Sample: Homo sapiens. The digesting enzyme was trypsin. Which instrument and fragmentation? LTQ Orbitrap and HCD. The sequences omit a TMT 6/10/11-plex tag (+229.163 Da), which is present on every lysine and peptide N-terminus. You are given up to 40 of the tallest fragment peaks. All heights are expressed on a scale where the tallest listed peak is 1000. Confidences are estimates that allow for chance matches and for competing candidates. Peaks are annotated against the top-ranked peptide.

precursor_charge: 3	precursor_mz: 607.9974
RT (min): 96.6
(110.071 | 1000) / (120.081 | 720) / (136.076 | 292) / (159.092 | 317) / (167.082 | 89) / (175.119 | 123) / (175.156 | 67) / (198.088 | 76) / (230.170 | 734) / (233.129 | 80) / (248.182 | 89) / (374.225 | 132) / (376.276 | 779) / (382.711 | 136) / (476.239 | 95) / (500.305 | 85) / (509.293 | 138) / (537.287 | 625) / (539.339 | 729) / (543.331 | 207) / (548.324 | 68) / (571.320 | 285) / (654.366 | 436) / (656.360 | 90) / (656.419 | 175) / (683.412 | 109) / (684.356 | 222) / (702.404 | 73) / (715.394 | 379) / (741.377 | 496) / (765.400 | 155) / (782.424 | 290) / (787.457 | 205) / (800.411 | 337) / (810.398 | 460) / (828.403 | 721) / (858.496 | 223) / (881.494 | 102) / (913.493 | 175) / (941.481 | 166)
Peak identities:
376.28,y1
230.17,tag ion
539.34,y2
828.40,b6
120.08,imm F
537.29,b3
741.38,b5
810.40,b6-H2O
654.37,y3
800.41,a6
136.08,imm Y
782.42,y4
684.36,b4
765.40,y4-NH3
509.29,a3
382.71,y4-H2O^2
374.23,b2
881.49,y5
656.36,a4
Hits: {"GSYFGSLVQDYK": "99%"}
Formula: C79[13C]8H130N16[15N]2O24; Precursor error: -0.6 ppm; Backbone bonds with an ion: 10 of 11; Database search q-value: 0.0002; Precursor neutral mass: 1820.970 Da